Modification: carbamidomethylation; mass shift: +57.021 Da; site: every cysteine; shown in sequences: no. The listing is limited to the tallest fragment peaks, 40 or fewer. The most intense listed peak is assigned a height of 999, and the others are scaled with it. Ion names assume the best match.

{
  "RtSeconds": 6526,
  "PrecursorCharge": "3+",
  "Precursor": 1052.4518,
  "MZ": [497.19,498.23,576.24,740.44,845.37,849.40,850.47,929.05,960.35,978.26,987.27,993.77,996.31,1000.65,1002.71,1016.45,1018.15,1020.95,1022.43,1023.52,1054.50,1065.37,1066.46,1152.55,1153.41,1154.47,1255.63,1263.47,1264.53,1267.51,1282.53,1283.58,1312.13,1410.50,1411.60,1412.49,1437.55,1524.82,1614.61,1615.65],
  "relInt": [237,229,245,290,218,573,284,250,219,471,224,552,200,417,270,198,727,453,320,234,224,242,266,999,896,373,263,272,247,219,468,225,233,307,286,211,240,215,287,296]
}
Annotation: 576.24: y4 | 849.40: y7 | 978.26: y8 | 1065.37: y9 | 1152.55: y10 | 1410.50: y12 | 1614.61: y14 | 993.77: y18(2+) | 1002.71: b18(2+) | 960.35: y8-18 | 1263.47: y11-18 | 1255.63: y22-18(2+) | 1312.13: y23-18(2+) | 497.19: b5-18 | 1022.43: b9-18 | 1267.51: b11-17 | 929.05: b17-18(2+) | 850.47: y7 13C | 1023.52: b9-18 13C | 1153.41: y10 13C | 1411.60: y12 13C | 1615.65: y14 13C
Peptide: QGVDDIEK[Label:13C(6)15N(2)]FEDEGAGFEESSETGDYEEK[Label:13C(6)15N(2)] - 90%
Monoisotopic mass: 3154.3233 Da
Precursor error: +3.2 ppm
Bonds covered: 8 of 27
Observed mass: 3154.334 Da
Order not shown by the fragments: Q1-E10, D11-A14, G15-F16, T22-D24, Y25-K28

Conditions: The sample under study is from Homo sapiens. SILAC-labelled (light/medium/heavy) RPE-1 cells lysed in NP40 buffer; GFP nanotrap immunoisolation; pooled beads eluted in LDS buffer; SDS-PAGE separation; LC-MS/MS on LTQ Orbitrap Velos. Conditions of this sample: strain: RPE-1; material: cell lysate; extract: GFP nanotrap immunoprecipitation; silac channels: GFP (light), GFP-SNX3 (medium), GFP-SNX12 (heavy). The proteins were cleaved with trypsin. Mass spectrometer: LTQ Orbitrap Velos. Fragmentation method: CID. The fragment scans are low resolution (about ±0.5 m/z).